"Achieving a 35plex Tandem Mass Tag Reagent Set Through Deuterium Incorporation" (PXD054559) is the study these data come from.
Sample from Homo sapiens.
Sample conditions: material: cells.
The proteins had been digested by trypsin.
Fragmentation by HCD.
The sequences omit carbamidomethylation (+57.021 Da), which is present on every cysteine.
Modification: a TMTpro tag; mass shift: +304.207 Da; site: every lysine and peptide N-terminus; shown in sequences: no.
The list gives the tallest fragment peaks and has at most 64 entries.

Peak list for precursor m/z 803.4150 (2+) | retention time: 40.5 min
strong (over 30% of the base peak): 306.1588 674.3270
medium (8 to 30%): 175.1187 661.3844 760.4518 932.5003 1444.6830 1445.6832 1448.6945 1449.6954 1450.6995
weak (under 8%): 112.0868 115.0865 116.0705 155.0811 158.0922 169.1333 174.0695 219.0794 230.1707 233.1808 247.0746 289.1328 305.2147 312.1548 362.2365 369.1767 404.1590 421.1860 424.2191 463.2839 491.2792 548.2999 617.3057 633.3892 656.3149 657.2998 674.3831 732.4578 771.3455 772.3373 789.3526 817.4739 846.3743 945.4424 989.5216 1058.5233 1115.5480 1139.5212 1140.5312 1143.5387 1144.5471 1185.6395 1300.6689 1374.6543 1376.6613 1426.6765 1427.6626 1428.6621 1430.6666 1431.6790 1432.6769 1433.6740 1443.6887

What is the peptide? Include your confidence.
GEGLVGDGPVDMR (almost certain)

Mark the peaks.
112.0868 -> imm(R-17); 155.0811 -> internal GP; 158.0922 -> y1-17; 175.1187 -> y1; 219.0794 -> internal DM-28; 247.0746 -> internal DM; 289.1328 -> y2-17; 305.2147 -> whole tag; 306.1588 -> y2; 312.1548 -> internal PVD; 362.2365 -> b1; 369.1767 -> internal DGPV; 404.1590 -> y3-17; 421.1860 -> y3; 463.2839 -> a2; 491.2792 -> b2; 548.2999 -> b3; 617.3057 -> y5; 633.3892 -> a4; 656.3149 -> y6-18; 657.2998 -> y6-17; 661.3844 -> b4; 674.3270 -> y6; 732.4578 -> a5; 760.4518 -> b5; 771.3455 -> y7-18; 772.3373 -> y7-17; 789.3526 -> y7; 817.4739 -> b6; 846.3743 -> y8; 932.5003 -> b7; 945.4424 -> y9; 989.5216 -> b8; 1058.5233 -> y10; 1115.5480 -> y11; 1185.6395 -> b10; 1300.6689 -> b11

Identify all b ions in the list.
b1, b2, b3, b4, b5, b6, b7, b8, b10 and b11.

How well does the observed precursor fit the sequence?
The calculated m/z equals 803.4149; accordingly, the error equals +0.1 ppm.

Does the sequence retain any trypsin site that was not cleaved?
No, none.